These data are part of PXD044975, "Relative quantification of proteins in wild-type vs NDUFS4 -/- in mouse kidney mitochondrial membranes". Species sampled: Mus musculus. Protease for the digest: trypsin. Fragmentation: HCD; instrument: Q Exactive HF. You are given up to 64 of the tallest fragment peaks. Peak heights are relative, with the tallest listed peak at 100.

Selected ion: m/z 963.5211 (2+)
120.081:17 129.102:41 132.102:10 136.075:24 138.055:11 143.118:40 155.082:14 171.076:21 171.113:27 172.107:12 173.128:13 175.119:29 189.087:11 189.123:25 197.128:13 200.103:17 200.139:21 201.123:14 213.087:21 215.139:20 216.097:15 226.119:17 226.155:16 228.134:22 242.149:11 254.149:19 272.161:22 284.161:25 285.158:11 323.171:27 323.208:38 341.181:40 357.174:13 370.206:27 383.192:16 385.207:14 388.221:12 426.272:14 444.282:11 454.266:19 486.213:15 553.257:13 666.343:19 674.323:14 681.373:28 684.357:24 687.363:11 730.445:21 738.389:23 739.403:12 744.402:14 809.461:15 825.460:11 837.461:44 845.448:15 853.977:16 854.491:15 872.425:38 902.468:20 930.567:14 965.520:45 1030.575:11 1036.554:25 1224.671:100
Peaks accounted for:
120.081	imm. F
132.102	y1
143.118	a2
171.113	b2
189.123	y2
242.149	y3-H2O
254.149	b3-H2O
272.161	b3
285.158	internal GVQ
323.208	internal PPK
341.181	b4-H2O
370.206	y4-H2O
388.221	y4
454.266	b5-H2O
684.357	b7-H2O
845.448	y9
902.468	y10
1030.575	y11
1224.671	y13
Call: GLTSLTEPPKGPGFGVQAGL
Match confidence: 0.90
Formula: C87H140N22O27
Matched intensity: 36%
Species: Mus musculus
Neutral mass: 1925.028 Da
Peptide ends: one end was not made by the enzyme